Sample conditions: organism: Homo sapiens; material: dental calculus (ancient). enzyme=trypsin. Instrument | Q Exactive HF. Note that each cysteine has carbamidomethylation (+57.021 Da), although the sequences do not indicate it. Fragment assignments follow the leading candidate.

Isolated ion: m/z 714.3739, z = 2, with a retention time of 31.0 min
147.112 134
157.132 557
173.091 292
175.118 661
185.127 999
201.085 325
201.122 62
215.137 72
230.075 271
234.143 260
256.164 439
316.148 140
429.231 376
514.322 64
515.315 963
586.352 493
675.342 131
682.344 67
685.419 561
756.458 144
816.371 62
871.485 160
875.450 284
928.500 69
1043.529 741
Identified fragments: 147.112 y1 +K | 234.143 y2 +S | 515.315 y5 +PAI | 586.352 y6 +A | 685.419 y7 +V | 756.458 y8 +A | 871.485 y9 +D | 928.500 y10 +G | 1043.529 y11 +D | 185.127 b2 +AL | 256.164 b3 +A | 157.132 a2 | 173.091 int AE-CO | 201.085 int AE | 201.122 int IS
First choice: ALAEDGDAVAPAISK
Conf.: 99%
Explained intensity: 74%